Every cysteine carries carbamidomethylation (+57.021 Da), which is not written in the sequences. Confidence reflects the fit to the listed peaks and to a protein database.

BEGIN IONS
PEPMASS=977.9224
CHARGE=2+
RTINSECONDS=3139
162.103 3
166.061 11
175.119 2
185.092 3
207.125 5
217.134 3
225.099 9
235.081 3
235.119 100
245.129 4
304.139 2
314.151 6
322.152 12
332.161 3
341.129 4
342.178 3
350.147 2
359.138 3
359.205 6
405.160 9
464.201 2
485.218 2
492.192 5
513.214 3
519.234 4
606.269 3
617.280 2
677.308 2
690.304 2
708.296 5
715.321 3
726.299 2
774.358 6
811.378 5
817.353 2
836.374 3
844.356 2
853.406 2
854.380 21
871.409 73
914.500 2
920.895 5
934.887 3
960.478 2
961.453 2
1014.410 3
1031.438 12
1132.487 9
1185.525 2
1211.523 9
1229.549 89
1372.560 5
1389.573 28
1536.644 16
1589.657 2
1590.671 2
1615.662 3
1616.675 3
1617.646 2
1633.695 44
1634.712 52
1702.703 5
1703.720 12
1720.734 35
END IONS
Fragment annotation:
- 175.12: y(1) +R
- 359.21: y(3) +PS
- 519.23: y(4) +C
- 606.27: y(5) +S
- 677.31: y(6) +A
- 774.36: y(7) +P
- 871.41: y(8) +P
- 1031.44: y(9) +C
- 1132.49: y(10) +T
- 1229.55: y(11) +P
- 1389.57: y(12) +C
- 1536.64: y(13) +F
- 1633.70: y(14) +P
- 817.35: y(14)^2+
- 1720.73: y(15) +S
- 235.12: b(2) +PH
- 322.15: b(3) +S
- 726.30: b(6) +PFC
- 245.13: y(2)-NH3
- 342.18: y(3)-NH3
- 853.41: y(8)-H2O
- 854.38: y(8)-NH3
- 1014.41: y(9)-NH3
- 1211.52: y(11)-H2O
- 1372.56: y(12)-NH3
- 1616.68: y(14)-NH3
- 1702.70: y(15)-H2O
- 1703.72: y(15)-NH3
- 920.90: y(16)-NH3^2+
- 304.14: b(3)-H2O
- 708.30: b(6)-H2O
- 207.13: a(2)
- 185.09: internal-SP
- 225.10: internal-HS
- 314.15: internal-SPF-H2O
- 332.16: internal-SPF
- 341.13: internal-CPT-H2O
- 359.14: internal-CPT
- 405.16: internal-PFC
- 492.19: internal-SPFC
- 513.21: internal-PPASC
Interpretation: PHSPFCPTCPPASCPSR - 99%
Modified residues: only the fixed ones
Elemental formula: C82H123N25O25S3
Theoretical neutral mass: 1953.8284 Da
Explained intensity: 84%
Bonds covered: 14 of 16
Precursor neutral mass: 1953.830 Da

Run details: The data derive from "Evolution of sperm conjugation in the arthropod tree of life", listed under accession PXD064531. Sample details: organism: Cuerna striata; material: spermatostyles (pooled from several males); extract: SDS-PAGE gel slice, in-gel tryptic digest; fraction: gel slice 2. Digest: trypsin. What were the spectra measured on? Orbitrap Fusion Lumos.